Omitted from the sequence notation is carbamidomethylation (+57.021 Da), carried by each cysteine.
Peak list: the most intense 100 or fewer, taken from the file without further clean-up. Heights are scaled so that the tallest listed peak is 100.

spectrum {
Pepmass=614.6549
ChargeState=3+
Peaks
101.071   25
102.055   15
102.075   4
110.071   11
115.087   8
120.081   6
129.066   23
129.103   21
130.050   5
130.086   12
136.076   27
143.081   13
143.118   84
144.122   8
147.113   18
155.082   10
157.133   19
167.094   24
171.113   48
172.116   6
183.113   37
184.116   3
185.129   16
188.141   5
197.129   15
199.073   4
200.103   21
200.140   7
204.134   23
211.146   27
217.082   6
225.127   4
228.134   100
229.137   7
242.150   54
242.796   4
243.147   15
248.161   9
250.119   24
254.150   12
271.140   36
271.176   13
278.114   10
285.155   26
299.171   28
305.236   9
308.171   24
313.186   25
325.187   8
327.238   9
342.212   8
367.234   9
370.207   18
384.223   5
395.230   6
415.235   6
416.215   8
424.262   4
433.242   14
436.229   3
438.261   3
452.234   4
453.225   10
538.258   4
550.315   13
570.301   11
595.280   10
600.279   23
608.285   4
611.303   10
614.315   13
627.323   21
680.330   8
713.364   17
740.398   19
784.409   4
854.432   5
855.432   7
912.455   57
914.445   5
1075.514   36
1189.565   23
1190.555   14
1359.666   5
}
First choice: GAVAALGINYGDLGHQTGK
Estimated confidence: very strong
PTMs: none
Elemental formula: C80H128N24O26
Calculated monoisotopic mass: 1840.9432 Da
Intensity explained: 51%
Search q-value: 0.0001
Organism: Cupriavidus necator
Neutral mass: 1840.943 Da
Stretches of unproven order: G1-A2, G7-I8, Q16-T17
Matched peaks:
a2: 101.071
a2+i: 102.075
imm(H): 110.071
b2: 129.066
y1-H2O: 129.103
y1-NH3: 130.086
imm(Y): 136.076
y1: 147.113
a3: 200.140
y2: 204.134
b3: 228.134
b3+i: 229.137
AVA internal: 242.150
a4: 271.176
GIN internal: 285.155
b4: 299.171
LGH internal: 308.171
AVAA internal: 313.186
a5: 342.212
b5: 370.207
y4-H2O: 415.235
y4-NH3: 416.215
y4: 433.242
LGHQ internal: 436.229
y10^2: 538.258
y5: 570.301
y11^2: 595.280
y6: 627.323
y13^2: 680.330
y7: 740.398
y8: 855.432
y9: 912.455
y10: 1075.514
y11: 1189.565
y13: 1359.666

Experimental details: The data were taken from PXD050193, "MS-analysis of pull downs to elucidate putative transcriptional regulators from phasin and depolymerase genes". The biological material was derived from Cupriavidus necator H16. Experimental condition: strain: Re2058/pCB113 (derived from H16); material: promoter pull-down eluate from crude protein extract; medium: mineral salts medium with canola oil and urea; treatment: promoter DNA pull-down. Enzyme: trypsin. Analysis was carried out on Q Exactive HF. Fragments with a clear isotope pattern were recalculated as singly charged ions.